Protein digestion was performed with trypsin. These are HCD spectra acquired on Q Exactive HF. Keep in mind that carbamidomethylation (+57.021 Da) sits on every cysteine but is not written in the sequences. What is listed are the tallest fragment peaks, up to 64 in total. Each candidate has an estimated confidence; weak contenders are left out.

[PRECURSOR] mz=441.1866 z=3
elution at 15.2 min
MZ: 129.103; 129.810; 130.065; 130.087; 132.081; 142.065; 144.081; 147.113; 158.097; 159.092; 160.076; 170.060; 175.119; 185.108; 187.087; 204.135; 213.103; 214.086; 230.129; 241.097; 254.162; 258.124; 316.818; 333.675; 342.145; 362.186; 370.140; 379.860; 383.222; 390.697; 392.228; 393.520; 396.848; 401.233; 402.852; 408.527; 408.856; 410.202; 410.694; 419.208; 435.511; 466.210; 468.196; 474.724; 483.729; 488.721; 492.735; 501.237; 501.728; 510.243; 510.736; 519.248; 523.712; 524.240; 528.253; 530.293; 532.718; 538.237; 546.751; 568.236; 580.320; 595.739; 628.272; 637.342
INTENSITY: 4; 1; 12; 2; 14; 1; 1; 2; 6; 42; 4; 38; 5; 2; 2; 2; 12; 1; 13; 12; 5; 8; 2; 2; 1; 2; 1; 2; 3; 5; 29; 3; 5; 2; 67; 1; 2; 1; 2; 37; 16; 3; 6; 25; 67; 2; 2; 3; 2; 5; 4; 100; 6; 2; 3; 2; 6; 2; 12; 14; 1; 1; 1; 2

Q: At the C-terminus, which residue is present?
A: That is arginine (R).

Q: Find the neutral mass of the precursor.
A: Computed: 1320.538 Da. Method: (m/z − 1.00728) × 3.

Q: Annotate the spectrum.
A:
175.119: y1 +R
468.196: y8²⁺
532.718: y9²⁺ +E
568.236: y10²⁺ +A
258.124: b2 +WA
333.675: y5-H3PO4²⁺
362.186: y6-H3PO4²⁺
390.697: y7-H3PO4²⁺
419.208: y8-H3PO4²⁺
483.729: y9-H3PO4²⁺
523.712: y9-H2O²⁺
519.248: y10-H3PO4²⁺
230.129: a2
408.527: prec-H3PO4³⁺
435.511: prec-NH3³⁺
159.092: immonium W

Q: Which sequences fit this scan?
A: WAEGGGHS(+79.97)RER (prob. 0.99)

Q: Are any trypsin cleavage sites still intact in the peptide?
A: 1, namely after R9.

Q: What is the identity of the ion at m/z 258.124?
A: The identity of the m/z 258.124 peak is b2: the first 2 residues (WA), charge 1+.

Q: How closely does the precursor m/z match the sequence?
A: With a calculated m/z of 441.1860, the error comes to +1.4 ppm.

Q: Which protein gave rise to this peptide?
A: Secretogranin-1 (CHGB, P05060), residues 123 to 133.